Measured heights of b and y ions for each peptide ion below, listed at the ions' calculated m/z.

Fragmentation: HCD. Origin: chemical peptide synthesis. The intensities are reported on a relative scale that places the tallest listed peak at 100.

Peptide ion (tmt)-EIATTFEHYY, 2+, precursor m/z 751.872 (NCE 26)
<pre>
mz 345.145 abund 5 (y2)
mz 359.213 abund 2 (b1)
mz 472.297 abund 2 (b2)
mz 482.203 abund 11 (y3)
mz 543.334 abund 2 (b3)
mz 579.803 abund 100 (b8²⁺)
mz 611.246 abund 3 (y4)
mz 644.382 abund 4 (b4)
mz 661.335 abund 53 (b9²⁺)
mz 745.429 abund 9 (b5)
mz 758.314 abund 1 (y5)
mz 892.498 abund 9 (b6)
mz 1021.540 abund 58 (b7)
mz 1158.599 abund 6 (b8)
</pre>

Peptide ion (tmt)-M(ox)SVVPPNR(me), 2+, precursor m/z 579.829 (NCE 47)
<pre>
mz 189.135 abund 100 (y1)
mz 303.178 abund 3 (y2)
mz 377.206 abund 8 (b1)
mz 400.230 abund 56 (y3)
mz 464.238 abund 13 (b2)
mz 497.283 abund 68 (y4)
mz 563.306 abund 20 (b3)
mz 596.352 abund 18 (y5)
mz 662.374 abund 17 (b4)
mz 695.420 abund 50 (y6)
mz 782.452 abund 30 (y7)
</pre>

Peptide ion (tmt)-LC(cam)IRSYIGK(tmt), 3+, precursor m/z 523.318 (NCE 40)
<pre>
mz 273.694 abund 1 (y3²⁺)
mz 343.254 abund 22 (b1)
mz 376.276 abund 23 (y1)
mz 386.739 abund 19 (b4²⁺)
mz 398.742 abund 3 (y5²⁺)
mz 430.255 abund 6 (b5²⁺)
mz 433.297 abund 100 (y2)
mz 476.793 abund 3 (y6²⁺)
mz 503.285 abund 45 (b2)
mz 511.786 abund 5 (b6²⁺)
mz 533.335 abund 7 (y7²⁺)
mz 546.381 abund 41 (y3)
mz 568.328 abund 3 (b7²⁺)
mz 596.839 abund 4 (b8²⁺)
mz 613.350 abund 14 (y8²⁺)
mz 616.369 abund 15 (b3)
mz 709.445 abund 18 (y4)
mz 772.470 abund 2 (b4)
mz 796.477 abund 28 (y5)
mz 1022.565 abund 3 (b6)
mz 1192.671 abund 4 (b8)
</pre>

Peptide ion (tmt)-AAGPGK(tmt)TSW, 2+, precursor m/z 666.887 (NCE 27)
<pre>
mz 205.097 abund 2 (y1)
mz 292.129 abund 4 (y2)
mz 301.207 abund 90 (b1)
mz 372.244 abund 76 (b2)
mz 429.266 abund 53 (b3)
mz 452.758 abund 9 (y6²⁺)
mz 470.803 abund 55 (b6²⁺)
mz 481.269 abund 5 (y7²⁺)
mz 516.787 abund 9 (y8²⁺)
mz 521.326 abund 54 (b7²⁺)
mz 526.319 abund 5 (b4)
mz 564.843 abund 100 (b8²⁺)
mz 583.340 abund 6 (b5)
mz 750.435 abund 6 (y4)
mz 807.456 abund 5 (y5)
mz 904.509 abund 45 (y6)
mz 961.530 abund 70 (y7)
mz 1032.568 abund 78 (y8)
</pre>

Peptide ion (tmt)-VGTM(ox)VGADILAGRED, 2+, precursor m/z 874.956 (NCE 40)
<pre>
mz 134.045 abund 2 (y1)
mz 263.087 abund 5 (y2)
mz 329.239 abund 62 (b1)
mz 386.260 abund 30 (b2)
mz 419.188 abund 8 (y3)
mz 476.210 abund 17 (y4)
mz 487.308 abund 39 (b3)
mz 547.247 abund 17 (y5)
mz 634.343 abund 12 (b4)
mz 660.331 abund 13 (y6)
mz 733.412 abund 4 (b5)
mz 773.415 abund 100 (y7)
mz 790.433 abund 2 (b6)
mz 861.470 abund 2 (b7)
mz 888.442 abund 6 (y8)
mz 959.479 abund 4 (y9)
mz 976.497 abund 12 (b8)
mz 1016.501 abund 14 (y10)
mz 1089.581 abund 2 (b9)
mz 1115.569 abund 11 (y11)
mz 1202.665 abund 1 (b10)
</pre>

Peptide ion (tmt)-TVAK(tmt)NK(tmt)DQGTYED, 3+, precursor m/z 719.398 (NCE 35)
<pre>
mz 134.045 abund 10 (y1)
mz 263.087 abund 14 (y2)
mz 331.218 abund 59 (b1)
mz 426.151 abund 10 (y3)
mz 429.794 abund 17 (b4²⁺)
mz 430.286 abund 41 (b2)
mz 486.816 abund 17 (b5²⁺)
mz 501.323 abund 24 (b3)
mz 712.278 abund 17 (y6)
mz 722.958 abund 100 (b7²⁺)
mz 786.987 abund 10 (b8²⁺)
mz 815.498 abund 17 (b9²⁺)
mz 863.954 abund 7 (y11²⁺)
mz 866.022 abund 14 (b10²⁺)
mz 913.488 abund 14 (y12²⁺)
</pre>

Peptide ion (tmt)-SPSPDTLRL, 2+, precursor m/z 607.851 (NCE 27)
<pre>
mz 132.102 abund 1 (y1)
mz 288.203 abund 3 (y2)
mz 317.202 abund 73 (b1)
mz 401.287 abund 3 (y3)
mz 501.287 abund 11 (b3)
mz 502.335 abund 100 (y4)
mz 542.303 abund 49 (b8²⁺)
mz 713.367 abund 57 (b5)
mz 814.414 abund 6 (b6)
mz 898.499 abund 26 (y8)
mz 927.498 abund 4 (b7)
</pre>

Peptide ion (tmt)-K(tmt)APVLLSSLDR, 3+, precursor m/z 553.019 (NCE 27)
<pre>
mz 175.119 abund 100 (y1)
mz 290.146 abund 4 (y2)
mz 294.218 abund 22 (b1²⁺)
mz 329.736 abund 54 (b2²⁺)
mz 378.263 abund 6 (b3²⁺)
mz 427.797 abund 44 (b4²⁺)
mz 484.339 abund 55 (b5²⁺)
mz 490.262 abund 7 (y4)
mz 540.881 abund 58 (b6²⁺)
mz 577.294 abund 23 (y5)
mz 584.397 abund 21 (b7²⁺)
mz 587.428 abund 10 (b1)
mz 627.913 abund 20 (b8²⁺)
mz 658.465 abund 5 (b2)
mz 684.455 abund 8 (b9²⁺)
mz 690.378 abund 17 (y6)
mz 741.968 abund 87 (b10²⁺)
mz 803.462 abund 21 (y7)
mz 999.583 abund 21 (y9)
mz 1070.620 abund 7 (y10)
</pre>

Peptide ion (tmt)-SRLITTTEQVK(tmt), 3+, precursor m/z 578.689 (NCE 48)
<pre>
mz 237.155 abund 49 (b2²⁺)
mz 293.697 abund 7 (b3²⁺)
mz 317.202 abund 13 (b1)
mz 350.239 abund 3 (b4²⁺)
mz 376.276 abund 100 (y1)
mz 400.763 abund 2 (b5²⁺)
mz 451.287 abund 4 (b6²⁺)
mz 473.303 abund 12 (b2)
mz 475.344 abund 38 (y2)
mz 501.811 abund 3 (b7²⁺)
mz 566.332 abund 5 (b8²⁺)
mz 574.840 abund 4 (y8²⁺)
mz 586.387 abund 16 (b3)
mz 603.403 abund 9 (y3)
mz 630.361 abund 2 (b9²⁺)
mz 699.471 abund 2 (b4)
mz 732.445 abund 3 (y4)
mz 833.493 abund 1 (y5)
mz 1002.615 abund 3 (b7)
mz 1131.657 abund 3 (b8)
mz 1148.672 abund 2 (y8)
</pre>

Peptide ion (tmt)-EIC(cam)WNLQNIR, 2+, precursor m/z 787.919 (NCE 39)
<pre>
mz 175.119 abund 52 (y1)
mz 288.203 abund 11 (y2)
mz 359.213 abund 100 (b1)
mz 402.246 abund 11 (y3)
mz 472.297 abund 42 (b2)
mz 530.305 abund 15 (y4)
mz 632.328 abund 67 (b3)
mz 643.389 abund 8 (y5)
mz 757.432 abund 16 (y6)
mz 818.407 abund 23 (b4)
mz 932.450 abund 63 (b5)
mz 943.511 abund 23 (y7)
mz 1045.534 abund 22 (b6)
mz 1103.542 abund 36 (y8)
mz 1173.592 abund 15 (b7)
mz 1216.625 abund 42 (y9)
mz 1287.635 abund 8 (b8)
</pre>

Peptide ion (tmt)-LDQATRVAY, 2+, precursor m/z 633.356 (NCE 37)
<pre>
mz 182.081 abund 23 (y1)
mz 253.118 abund 11 (y2)
mz 343.254 abund 19 (b1)
mz 457.766 abund 56 (b6²⁺)
mz 458.281 abund 88 (b2)
mz 507.301 abund 11 (b7²⁺)
mz 508.288 abund 5 (y4)
mz 542.819 abund 19 (b8²⁺)
mz 586.340 abund 32 (b3)
mz 609.336 abund 7 (y5)
mz 657.377 abund 54 (b4)
mz 680.373 abund 11 (y6)
mz 758.425 abund 20 (b5)
mz 808.431 abund 100 (y7)
mz 923.458 abund 49 (y8)
</pre>

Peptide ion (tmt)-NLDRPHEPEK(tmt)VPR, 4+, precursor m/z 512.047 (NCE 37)
<pre>
mz 175.119 abund 20 (y1)
mz 272.172 abund 13 (y2)
mz 344.213 abund 13 (b1)
mz 364.716 abund 33 (b4²⁺)
mz 364.753 abund 13 (y4²⁺)
mz 439.921 abund 13 (y9³⁺)
mz 477.800 abund 100 (y6²⁺)
mz 481.772 abund 13 (b6²⁺)
mz 491.954 abund 27 (y10³⁺)
mz 542.322 abund 20 (y7²⁺)
mz 546.293 abund 33 (b7²⁺)
mz 558.982 abund 27 (b10³⁺)
mz 572.324 abund 40 (b3)
mz 592.005 abund 27 (b11³⁺)
mz 610.851 abund 13 (y8²⁺)
mz 624.356 abund 20 (b12³⁺)
mz 659.377 abund 53 (y9²⁺)
mz 954.593 abund 13 (y6)
</pre>